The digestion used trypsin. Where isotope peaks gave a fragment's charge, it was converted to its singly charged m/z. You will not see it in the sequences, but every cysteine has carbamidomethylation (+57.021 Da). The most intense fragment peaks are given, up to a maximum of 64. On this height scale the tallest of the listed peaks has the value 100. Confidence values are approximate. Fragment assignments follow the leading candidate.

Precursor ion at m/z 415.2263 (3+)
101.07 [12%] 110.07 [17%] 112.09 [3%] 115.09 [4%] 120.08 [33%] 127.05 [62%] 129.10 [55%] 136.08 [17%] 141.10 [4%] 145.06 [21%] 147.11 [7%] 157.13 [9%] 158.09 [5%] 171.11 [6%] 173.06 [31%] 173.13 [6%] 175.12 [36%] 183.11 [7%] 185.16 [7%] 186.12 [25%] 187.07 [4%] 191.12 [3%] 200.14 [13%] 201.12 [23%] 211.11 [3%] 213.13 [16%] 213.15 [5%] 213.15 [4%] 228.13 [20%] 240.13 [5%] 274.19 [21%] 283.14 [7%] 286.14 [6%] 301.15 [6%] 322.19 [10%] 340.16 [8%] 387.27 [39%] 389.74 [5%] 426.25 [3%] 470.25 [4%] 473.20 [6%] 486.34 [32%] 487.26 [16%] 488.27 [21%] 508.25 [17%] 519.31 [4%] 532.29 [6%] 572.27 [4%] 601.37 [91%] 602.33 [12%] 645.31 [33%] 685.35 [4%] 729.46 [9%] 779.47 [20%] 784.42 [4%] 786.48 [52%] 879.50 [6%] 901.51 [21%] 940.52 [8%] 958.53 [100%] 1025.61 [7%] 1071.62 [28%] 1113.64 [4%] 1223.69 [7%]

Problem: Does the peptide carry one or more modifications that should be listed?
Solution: No, nothing to report.

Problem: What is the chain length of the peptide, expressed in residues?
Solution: Residues: 12.

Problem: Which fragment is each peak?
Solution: y1 +R = 175.12; y2 +V = 274.19; y3 +L = 387.27; y4 +V = 486.34; y5 +D = 601.37; y6 +K = 729.46; y7 +G = 786.48; y8 +D = 901.51; y9 +G = 958.53; y10 +I = 1071.62; b2 +GD = 173.06; b3 +I = 286.14; y1-17 = 158.09; y9-18 = 940.52; a2 = 145.06; internal-IG = 171.11; internal-GK = 186.12; internal-DGK = 301.15; immonium R-17 = 112.09

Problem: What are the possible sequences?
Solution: GDIGDGKDVLVR - 99%

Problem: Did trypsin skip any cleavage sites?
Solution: 1 (after K7).

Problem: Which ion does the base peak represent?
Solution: The annotation at m/z 958.53 is y9, which stands for the last 9 residues (GDGKDVLVR), charge 1+.

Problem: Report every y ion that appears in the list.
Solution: y1, y2, y3, y4, y5, y6, y7, y8, y9 and y10.